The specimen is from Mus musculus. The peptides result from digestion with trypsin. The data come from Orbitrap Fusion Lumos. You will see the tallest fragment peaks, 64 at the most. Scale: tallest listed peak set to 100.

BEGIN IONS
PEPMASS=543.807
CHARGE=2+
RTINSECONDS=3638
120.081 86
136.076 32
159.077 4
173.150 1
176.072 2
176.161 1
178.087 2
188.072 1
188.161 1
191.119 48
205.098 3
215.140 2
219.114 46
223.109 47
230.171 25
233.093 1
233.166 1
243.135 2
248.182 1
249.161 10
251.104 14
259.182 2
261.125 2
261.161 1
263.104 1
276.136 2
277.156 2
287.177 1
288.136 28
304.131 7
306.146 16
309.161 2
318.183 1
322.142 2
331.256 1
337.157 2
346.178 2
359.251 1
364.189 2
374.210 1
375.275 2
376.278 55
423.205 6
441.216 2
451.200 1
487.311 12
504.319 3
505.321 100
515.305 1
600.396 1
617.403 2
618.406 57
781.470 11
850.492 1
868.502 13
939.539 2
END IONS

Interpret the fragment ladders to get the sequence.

The precursor's neutral mass is 1085.599 Da, given m/z 543.807 and charge 2+.

y ladder, starting at 19.018 for water plus a proton, read from the C-terminus:
y1 376.278: +357.260 = K(+229.16)
y2 505.321: +129.043 = E
y3 618.406: +113.085 = L/I
y4 781.470: +163.064 = Y
y5 868.502: +87.032 = S
y6 939.539: +71.037 = A
From the final y ion to the full peptide (MH+): 147.07 = F

Start at 1.007 (a proton) and follow the b series from the N-terminus:
b2 219.114: +218.107 = a gap, perhaps A + F
b3 306.146: +87.032 = S

Calculated mass 1085.596 Da; matched peptide FASYIEK[TMT6plex]. The masses do not tell L from I, so that choice is not read from the ladders.

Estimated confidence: 99%
Assigned peaks:
y2 505.321
immonium F 120.081
y3 618.406
y1 376.278
a2 191.119
int SY-CO 223.109
b2 219.114
immonium Y 136.076
b3-H2O 288.136
intact tag 230.171
b3 306.146
int SY 251.104
y5 868.502
y2-H2O 487.311
y4 781.470
int YI-CO 249.161
int ASY-H2O 304.131
int AS 159.077
int IE-CO 215.140
y6 939.539
int IE 243.135
int YI 277.156
int SYI 364.189
int SYI-H2O 346.178
int ASY 322.142
b4-H2O 451.200
int SY-H2O 233.093
y5-H2O 850.492
y1-NH3 359.251
y3-H2O 600.396